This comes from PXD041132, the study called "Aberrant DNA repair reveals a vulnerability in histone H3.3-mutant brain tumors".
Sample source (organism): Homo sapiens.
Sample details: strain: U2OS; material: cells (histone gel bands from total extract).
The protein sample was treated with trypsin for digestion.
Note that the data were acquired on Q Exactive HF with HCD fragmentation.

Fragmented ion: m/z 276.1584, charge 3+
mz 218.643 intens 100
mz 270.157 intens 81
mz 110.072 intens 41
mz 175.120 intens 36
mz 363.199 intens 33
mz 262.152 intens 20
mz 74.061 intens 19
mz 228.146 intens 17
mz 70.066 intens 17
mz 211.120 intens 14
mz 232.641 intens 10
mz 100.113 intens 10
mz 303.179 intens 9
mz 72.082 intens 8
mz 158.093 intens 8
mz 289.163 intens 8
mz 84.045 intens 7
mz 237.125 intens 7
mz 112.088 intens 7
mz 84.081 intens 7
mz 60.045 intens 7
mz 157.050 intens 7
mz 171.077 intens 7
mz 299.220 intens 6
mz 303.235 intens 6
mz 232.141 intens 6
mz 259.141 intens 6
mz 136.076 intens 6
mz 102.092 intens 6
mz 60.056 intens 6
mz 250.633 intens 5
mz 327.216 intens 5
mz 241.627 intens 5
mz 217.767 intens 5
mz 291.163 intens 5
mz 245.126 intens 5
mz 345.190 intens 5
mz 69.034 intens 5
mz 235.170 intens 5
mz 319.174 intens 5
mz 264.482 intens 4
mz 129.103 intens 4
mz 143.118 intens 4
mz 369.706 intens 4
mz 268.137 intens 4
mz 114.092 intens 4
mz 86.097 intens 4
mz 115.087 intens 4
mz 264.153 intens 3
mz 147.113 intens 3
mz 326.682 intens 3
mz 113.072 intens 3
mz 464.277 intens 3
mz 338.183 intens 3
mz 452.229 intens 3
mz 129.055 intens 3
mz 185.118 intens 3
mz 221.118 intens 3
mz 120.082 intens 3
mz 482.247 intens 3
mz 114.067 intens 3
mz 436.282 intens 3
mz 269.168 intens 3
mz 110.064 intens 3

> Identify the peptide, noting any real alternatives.
1) ARVHTSR | 0.98

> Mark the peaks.
60.05 imm(S), 72.08 imm(V), 74.06 imm(T), 110.07 imm(H), 112.09 imm(R-NH3), 158.09 y1-NH3, 175.12 y1, 211.12 b2-NH3, 228.15 b2, 232.64 b4++, 241.63 y4-H2O++, 245.13 y2-NH3, 250.63 y4++, 262.15 y2, 270.16 prec-H2O+++, 291.16 y5-H2O++, 299.22 a3, 326.68 b6++, 327.22 b3, 338.18 internal VHT, 345.19 y3-H2O, 363.20 y3, 369.71 y6-NH3++, 436.28 a4, 464.28 b4, 482.25 y4-H2O

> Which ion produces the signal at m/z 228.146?
At m/z 228.146: b2, corresponding to the first 2 residues (AR), charge 1+.

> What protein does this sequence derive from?
Aspartate--tRNA ligase, cytoplasmic (DARS1, P14868), residues 64 to 70.

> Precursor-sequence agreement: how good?
Calc. m/z 276.1596, error -4.3 ppm.